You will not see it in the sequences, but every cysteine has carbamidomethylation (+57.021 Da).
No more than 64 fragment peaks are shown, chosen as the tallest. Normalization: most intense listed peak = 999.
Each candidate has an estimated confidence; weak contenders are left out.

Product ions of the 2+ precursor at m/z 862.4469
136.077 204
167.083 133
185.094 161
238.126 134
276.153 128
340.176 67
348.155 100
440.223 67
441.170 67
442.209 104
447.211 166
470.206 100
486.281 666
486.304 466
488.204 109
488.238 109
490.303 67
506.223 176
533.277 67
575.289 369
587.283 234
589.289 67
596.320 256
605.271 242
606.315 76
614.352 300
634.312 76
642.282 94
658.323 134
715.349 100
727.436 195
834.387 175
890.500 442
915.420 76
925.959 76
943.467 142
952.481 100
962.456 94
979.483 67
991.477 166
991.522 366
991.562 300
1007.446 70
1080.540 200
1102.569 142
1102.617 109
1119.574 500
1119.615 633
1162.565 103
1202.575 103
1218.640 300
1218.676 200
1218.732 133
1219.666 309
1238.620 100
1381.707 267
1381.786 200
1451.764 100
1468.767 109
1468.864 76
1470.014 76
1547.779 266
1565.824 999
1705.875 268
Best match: GTPSYVQTYIQPLEK (99%)
Mods: none
Chemical formula: C79H122N18O25
Calculated monoisotopic mass: 1722.8829 Da
Share of listed intensity explained: 38%
Measured neutral mass: 1722.879 Da
Fragment assignments:
ion	m/z
Imm-Y	136.077
y2	276.153
int(PSY)	348.155
b5-18	488.204
b5	506.223
b6-18	587.283
y5	614.352
b7-18	715.349
y6	727.436
b8	834.387
y7	890.500
y8	991.562
y9-17	1102.569
y9	1119.615
y10	1218.676
b11	1238.620
y12-17	1451.764
y12	1468.767
y13	1565.824

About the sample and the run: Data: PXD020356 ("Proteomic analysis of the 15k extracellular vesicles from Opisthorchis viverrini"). Taxonomy: Opisthorchis viverrini. Conditions of this sample: material: extracellular vesicles pelleting at 15,000 g (microvesicles); extract: EV cargo (luminal) proteins. Digested with trypsin. What were the spectra measured on? TripleTOF 6600.